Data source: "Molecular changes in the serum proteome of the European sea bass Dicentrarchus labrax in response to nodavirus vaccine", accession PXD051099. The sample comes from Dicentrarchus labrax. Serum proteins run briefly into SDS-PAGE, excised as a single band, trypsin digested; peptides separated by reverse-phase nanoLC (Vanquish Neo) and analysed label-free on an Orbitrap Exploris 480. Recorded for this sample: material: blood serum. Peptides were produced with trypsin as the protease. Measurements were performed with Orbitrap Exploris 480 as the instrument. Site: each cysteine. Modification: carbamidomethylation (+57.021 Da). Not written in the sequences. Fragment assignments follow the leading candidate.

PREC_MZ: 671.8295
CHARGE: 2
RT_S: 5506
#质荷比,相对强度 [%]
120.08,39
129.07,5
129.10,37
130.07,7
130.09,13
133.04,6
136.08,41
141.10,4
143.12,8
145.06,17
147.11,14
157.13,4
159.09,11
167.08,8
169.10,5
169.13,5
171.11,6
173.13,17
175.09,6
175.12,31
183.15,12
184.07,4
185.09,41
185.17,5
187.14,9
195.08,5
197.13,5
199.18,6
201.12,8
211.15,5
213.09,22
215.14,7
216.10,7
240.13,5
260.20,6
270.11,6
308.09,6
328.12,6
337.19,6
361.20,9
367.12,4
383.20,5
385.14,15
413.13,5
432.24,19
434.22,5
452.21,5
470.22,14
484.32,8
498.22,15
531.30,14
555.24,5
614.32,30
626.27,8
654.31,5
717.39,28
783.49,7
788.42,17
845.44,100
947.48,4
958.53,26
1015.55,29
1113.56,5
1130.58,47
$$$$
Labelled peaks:
* 175.12 = y1 +R
* 361.20 = y2 +W
* 432.24 = y3 +A
* 531.30 = y4 +V
* 717.39 = y5 +W
* 788.42 = y6 +A
* 845.44 = y7 +G
* 958.53 = y8 +I
* 1015.55 = y9 +G
* 1130.58 = y10 +N[Deamidated]
* 614.32 = y11++ +P
* 213.09 = b2 +DP
* 328.12 = b3 +N[Deamidated]
* 385.14 = b4 +G
* 498.22 = b5 +I
* 555.24 = b6 +G
* 626.27 = b7 +A
* 1113.56 = y10-NH3
* 195.08 = b2-H2O
* 367.12 = b4-H2O
* 185.09 = a2
* 470.22 = a5
* 129.07 = int(GA)
* 143.12 = int(GI-CO)
* 171.11 = int(GI)
* 270.11 = int(PN[Deamidated]G)
* 159.09 = Imm-W
Rank 1: DPN[Deamidated]GIGAWVAWR (confident, 99%)
Monoisotopic mass: 1341.6466 Da
Precursor error: -1.6 ppm
Share of listed intensity explained: 60%
Bond coverage: 11 of 11
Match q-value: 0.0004
Measured neutral mass: 1341.644 Da